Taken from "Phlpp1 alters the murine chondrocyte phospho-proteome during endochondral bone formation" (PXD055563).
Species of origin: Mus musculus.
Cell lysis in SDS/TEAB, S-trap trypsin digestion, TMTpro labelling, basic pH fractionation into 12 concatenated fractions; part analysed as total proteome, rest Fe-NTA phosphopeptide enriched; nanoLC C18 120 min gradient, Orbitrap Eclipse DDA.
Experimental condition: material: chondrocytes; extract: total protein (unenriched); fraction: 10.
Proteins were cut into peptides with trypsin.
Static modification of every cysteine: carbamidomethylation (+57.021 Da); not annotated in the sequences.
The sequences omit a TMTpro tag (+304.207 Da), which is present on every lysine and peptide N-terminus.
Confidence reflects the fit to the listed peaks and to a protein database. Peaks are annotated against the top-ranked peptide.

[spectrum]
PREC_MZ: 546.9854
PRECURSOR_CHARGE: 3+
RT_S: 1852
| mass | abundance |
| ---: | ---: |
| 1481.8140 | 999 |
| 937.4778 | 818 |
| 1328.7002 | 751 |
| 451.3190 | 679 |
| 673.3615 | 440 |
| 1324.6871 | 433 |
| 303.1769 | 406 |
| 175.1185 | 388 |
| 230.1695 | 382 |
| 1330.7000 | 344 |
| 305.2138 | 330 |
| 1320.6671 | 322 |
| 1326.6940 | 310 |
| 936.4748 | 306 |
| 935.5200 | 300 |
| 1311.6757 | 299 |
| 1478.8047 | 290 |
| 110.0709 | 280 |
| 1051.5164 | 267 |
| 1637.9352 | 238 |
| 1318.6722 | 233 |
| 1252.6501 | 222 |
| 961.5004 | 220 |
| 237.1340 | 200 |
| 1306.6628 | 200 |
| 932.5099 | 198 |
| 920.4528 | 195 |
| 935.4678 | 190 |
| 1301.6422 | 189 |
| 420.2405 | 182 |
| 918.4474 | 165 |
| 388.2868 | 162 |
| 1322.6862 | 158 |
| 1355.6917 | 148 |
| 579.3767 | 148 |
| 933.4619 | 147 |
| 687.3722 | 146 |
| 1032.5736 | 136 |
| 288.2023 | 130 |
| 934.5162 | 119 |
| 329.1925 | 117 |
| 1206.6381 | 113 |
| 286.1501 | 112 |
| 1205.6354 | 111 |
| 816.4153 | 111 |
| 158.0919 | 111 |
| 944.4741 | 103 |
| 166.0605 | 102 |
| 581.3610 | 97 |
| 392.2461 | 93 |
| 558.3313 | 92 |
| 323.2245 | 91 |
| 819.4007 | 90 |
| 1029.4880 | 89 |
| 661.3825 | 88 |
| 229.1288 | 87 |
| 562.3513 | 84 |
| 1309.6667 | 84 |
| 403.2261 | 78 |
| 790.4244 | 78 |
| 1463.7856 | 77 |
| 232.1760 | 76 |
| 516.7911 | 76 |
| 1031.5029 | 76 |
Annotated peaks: 451.3190 -> y1 +K, 579.3767 -> y2 +Q, 961.5004 -> b5, 562.3513 -> y2-NH3, 558.3313 -> b2-NH3, 687.3722 -> b3-NH3, 816.4153 -> b4-NH3, 944.4741 -> b5-NH3, 305.2138 -> cleaved tag
Ranked matches: {"NREEQVQK": "90%"}
Chemical formula: C57[13C]14H121N17[15N]4O22
Theoretical neutral mass: 1637.9346 Da
Mass error: -0.1 ppm
Intensity explained: 13%
Measured neutral mass: 1637.934 Da
Order not shown by the fragments: N1-Q5